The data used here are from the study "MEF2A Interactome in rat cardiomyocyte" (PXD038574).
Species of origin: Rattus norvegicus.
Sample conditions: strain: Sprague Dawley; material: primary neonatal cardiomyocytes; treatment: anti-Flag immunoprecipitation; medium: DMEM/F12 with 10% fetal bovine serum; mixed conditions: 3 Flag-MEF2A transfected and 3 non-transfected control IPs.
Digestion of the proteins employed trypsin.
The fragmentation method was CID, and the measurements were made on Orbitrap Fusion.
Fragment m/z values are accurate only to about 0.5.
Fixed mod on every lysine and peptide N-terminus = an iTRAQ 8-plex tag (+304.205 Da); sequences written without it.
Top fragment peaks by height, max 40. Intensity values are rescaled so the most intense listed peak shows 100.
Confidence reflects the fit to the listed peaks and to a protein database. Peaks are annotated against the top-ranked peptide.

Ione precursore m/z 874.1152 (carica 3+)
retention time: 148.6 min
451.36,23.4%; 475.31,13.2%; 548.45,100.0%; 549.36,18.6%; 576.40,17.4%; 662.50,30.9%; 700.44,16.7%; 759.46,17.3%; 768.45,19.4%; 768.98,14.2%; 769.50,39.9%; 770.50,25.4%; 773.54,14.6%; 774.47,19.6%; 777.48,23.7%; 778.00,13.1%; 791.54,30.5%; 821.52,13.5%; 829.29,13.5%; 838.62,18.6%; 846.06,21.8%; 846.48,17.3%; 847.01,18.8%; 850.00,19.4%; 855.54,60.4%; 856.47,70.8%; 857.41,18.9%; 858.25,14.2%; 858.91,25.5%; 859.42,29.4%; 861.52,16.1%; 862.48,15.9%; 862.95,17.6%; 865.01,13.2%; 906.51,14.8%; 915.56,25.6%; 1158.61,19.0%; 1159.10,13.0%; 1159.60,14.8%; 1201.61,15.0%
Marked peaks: y1 (451.36), y2 (548.45), y3 (662.50), y4 (791.54), b2 (475.31), b3 (576.40), b11++ (777.48), b12++ (858.91), b13++ (915.56), y4-H2O (773.54), y4-NH3 (774.47), b11-H2O++ (768.45), b12-H2O++ (850.00), b13-H2O++ (906.51), y2 13C (549.36)
Leading candidate: GITWGEDTLM(ox)EYLENPK
Est. probability: 0.90
Modifications: oxidation on M10; Monoisotopic mass: 2619.3352 Da; Intensity explained: 42%; Bond coverage: 8 of 16; Measured neutral mass: 2619.324 Da; Stretches of unproven order: G1-I2, W4-E11